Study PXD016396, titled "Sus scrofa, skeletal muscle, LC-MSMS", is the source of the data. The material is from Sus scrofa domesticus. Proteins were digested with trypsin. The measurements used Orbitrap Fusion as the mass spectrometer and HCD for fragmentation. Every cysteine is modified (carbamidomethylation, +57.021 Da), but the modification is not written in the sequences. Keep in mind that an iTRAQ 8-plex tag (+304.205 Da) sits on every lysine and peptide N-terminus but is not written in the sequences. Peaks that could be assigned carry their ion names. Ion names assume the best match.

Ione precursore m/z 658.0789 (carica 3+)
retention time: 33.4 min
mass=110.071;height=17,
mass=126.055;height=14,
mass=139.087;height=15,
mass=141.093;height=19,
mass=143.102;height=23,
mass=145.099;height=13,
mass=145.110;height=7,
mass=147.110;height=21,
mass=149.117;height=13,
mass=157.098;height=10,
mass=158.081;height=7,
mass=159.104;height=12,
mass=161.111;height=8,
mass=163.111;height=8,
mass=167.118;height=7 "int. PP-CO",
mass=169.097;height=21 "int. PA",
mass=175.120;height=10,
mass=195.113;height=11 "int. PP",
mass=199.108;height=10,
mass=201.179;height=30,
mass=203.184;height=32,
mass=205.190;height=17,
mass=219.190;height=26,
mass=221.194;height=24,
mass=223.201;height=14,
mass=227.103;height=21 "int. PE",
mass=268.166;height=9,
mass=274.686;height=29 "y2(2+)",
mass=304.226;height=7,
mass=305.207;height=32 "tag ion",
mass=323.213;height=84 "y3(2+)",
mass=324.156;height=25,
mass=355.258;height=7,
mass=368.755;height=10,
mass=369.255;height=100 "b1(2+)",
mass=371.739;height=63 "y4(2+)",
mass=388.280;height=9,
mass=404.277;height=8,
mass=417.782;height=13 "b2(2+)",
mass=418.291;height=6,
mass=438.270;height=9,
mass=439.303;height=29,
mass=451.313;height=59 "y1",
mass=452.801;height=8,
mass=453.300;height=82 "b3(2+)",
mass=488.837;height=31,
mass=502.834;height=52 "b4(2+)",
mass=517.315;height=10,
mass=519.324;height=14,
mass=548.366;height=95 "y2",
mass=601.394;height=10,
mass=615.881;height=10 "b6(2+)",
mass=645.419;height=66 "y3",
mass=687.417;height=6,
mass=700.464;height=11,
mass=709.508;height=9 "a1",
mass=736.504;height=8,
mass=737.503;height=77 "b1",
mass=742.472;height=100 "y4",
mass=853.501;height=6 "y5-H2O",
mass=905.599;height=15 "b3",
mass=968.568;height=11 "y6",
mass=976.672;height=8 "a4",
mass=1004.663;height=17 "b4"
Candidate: KPAVPEPPPK
Probability: 0.99
Modifications: only the fixed ones; Chemical formula: C71[13C]21H154N21[15N]3O22; Calculated monoisotopic mass: 1971.2285 Da; Explained intensity: 64%; Bond coverage: 8 of 9; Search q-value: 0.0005; Precursor neutral mass: 1971.215 Da